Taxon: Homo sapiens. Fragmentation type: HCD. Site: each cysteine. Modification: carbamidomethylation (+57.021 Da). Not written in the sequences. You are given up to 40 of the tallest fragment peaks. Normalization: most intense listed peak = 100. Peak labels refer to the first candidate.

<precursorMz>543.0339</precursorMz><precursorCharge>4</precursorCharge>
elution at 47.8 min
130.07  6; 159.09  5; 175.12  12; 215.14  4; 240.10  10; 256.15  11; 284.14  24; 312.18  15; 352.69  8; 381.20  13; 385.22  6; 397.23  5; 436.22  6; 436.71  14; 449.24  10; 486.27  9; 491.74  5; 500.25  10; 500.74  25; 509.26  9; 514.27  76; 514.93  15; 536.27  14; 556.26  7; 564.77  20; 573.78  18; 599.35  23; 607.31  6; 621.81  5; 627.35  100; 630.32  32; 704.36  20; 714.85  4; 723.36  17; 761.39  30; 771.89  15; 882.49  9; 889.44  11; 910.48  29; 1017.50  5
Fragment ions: y_1 (175.12); y_2 (312.18); y_3 (449.24); y_4 (536.27); y_5 (607.31); y_6 (704.36); y_6(2+) (352.69); y_7 (761.39); y_7(2+) (381.20); y_8 (889.44); y_9 (1017.50); y_9(2+) (509.26); y_10(2+) (573.78); y_11(2+) (630.32); y_12(2+) (723.36); y_13(2+) (771.89); y_13(3+) (514.93); b_3 (385.22); b_4 (514.27); b_5 (627.35); b_7 (910.48); y_8-H2O(2+) (436.22); y_8-NH3(2+) (436.71); y_9-H2O(2+) (500.25); y_9-NH3(2+) (500.74); y_10-H2O(2+) (564.77); y_11-NH3(2+) (621.81); y_12-NH3(2+) (714.85); a_4 (486.27); a_5 (599.35); a_7 (882.49); PW-CO internal (256.15); PW internal (284.14); LPW internal (397.23); Imm-W (159.09)
Interpretation: RDLELPWLEQQGPASHHR [confident, 99%]
Matched intensity: 95%
Protein match: Gastrin (GAST, P01350)
Location: 40-57